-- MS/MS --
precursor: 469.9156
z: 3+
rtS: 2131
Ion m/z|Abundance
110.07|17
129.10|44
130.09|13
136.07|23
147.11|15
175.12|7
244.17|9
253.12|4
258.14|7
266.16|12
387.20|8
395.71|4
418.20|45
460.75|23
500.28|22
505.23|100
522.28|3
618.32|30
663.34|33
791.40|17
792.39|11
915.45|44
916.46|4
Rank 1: LNHKPAELSGGER (prob. 0.99)
Theoretical neutral mass: 1406.7266 Da
Mass error: -1.2 ppm
Intensity explained: 57%
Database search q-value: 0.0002
Protein: Lipoprotein-releasing system ATP-binding protein LolD (lolD, Q88KY4)
Precursor neutral mass: 1406.725 Da
Order not fixed by the main ion series: L1-H3, P5-E7, G10-E12
Interpreted peaks:
m/z 175.12: y(1)+
m/z 418.20: y(4)+
m/z 505.23: y(5)+
m/z 253.12: y(5)++
m/z 618.32: y(6)+
m/z 915.45: y(9)+
m/z 522.28: y(10)++
m/z 395.71: b(7)++
m/z 387.20: b(7)-NH3++
m/z 258.14: int. LSG
m/z 266.16: int. HK
m/z 110.07: imm(H)

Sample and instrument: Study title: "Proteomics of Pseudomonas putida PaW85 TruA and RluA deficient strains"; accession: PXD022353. Taxonomy: Pseudomonas putida KT2440. Conditions of this sample: strain: PaW85 (KT2440 isogenic); material: whole cells; genotype: rluA deletion; medium: M9 glucose + casamino acids; time: mid-log phase. Digest: trypsin. Run on LTQ Orbitrap XL.